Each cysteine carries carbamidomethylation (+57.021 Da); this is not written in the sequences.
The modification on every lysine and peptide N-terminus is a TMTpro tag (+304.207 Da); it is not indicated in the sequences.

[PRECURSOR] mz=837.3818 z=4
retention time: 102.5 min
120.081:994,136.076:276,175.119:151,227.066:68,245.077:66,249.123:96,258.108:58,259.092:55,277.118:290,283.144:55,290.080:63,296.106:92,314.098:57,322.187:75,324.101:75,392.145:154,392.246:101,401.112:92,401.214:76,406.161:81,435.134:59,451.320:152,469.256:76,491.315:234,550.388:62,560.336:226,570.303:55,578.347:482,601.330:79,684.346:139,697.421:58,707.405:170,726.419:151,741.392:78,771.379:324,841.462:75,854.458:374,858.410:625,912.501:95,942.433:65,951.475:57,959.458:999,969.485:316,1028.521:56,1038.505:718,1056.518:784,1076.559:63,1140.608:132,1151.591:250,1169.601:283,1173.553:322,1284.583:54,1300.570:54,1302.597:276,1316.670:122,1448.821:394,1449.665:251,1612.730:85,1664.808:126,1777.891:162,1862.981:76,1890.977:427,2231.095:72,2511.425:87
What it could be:
- SVSFEDSLFEECYFEDVTSSNTFFR [0.99]
PTMs: only the fixed ones; Monoisotopic mass: 3345.4984 Da; Precursor mass error: -0.1 ppm; Matched intensity: 78%; Measured neutral mass: 3345.498 Da; Order not shown by the fragments: F4-E5, E10-C12, D16-V17
Fragment annotation:
y1	175.119
y2	322.187
y3	469.256
y4	570.303
y5	684.346
y6	771.379
y7	858.410
y8	959.458
y10	1173.553
y11	1302.597
y12	1449.665
y13	1612.730
b1	392.246
b2	491.315
b3	578.347
b5	854.458
b6	969.485
b7	1056.518
b8	1169.601
b9	1316.670
y8-NH3	942.433
y11-H2O	1284.583
b3-H2O	560.336
b4-H2O	707.405
b6-H2O	951.475
b7-H2O	1038.505
b8-H2O	1151.591
a7	1028.521
internal-ED-H2O	227.066
internal-ED	245.077
internal-TF	249.123
internal-EE	259.092
internal-FE	277.118
internal-EC	290.080
internal-CY-CO	296.106
internal-CY	324.101
internal-FED	392.145
internal-FEE	406.161
imm F	120.081
imm Y	136.076

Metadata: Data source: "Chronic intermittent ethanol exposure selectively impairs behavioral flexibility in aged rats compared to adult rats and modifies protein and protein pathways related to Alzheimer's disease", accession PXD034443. Source species: Rattus norvegicus. Conditions of this sample: material: hippocampus; time: aged (70 weeks old at start); tmt mix: ethanol gavage and water gavage rats; fraction: 19. Digestion was done with trypsin. Measured on Q Exactive HF.